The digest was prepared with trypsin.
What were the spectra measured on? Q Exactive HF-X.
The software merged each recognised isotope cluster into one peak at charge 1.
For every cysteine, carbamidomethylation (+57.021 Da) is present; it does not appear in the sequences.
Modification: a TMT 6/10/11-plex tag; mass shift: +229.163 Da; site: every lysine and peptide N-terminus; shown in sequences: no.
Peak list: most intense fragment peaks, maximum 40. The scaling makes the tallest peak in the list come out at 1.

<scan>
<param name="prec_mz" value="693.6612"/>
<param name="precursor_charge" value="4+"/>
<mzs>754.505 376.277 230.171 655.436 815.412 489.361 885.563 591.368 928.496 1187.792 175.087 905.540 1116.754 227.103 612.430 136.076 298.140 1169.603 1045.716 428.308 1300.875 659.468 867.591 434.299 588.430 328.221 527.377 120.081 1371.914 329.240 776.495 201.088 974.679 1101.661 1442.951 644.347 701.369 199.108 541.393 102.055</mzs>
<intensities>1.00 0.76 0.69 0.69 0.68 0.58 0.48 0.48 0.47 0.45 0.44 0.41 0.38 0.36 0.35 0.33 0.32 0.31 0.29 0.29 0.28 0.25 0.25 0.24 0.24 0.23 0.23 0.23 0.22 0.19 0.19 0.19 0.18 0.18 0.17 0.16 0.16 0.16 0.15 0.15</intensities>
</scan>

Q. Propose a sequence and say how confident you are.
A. DIGEGNLSTAAAAALAAAAVKAK
Estimated confidence: 99%

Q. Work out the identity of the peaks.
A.
102.055: immonium E
230.171: whole tag
376.277: y1
434.299: y9+++
644.347: b4
701.369: b5
815.412: b6
928.496: b7
974.679: y5
1045.716: y6
1116.754: y7
1169.603: b10-H2O
1187.792: y8
1300.875: y9
1371.914: y10
1442.951: y11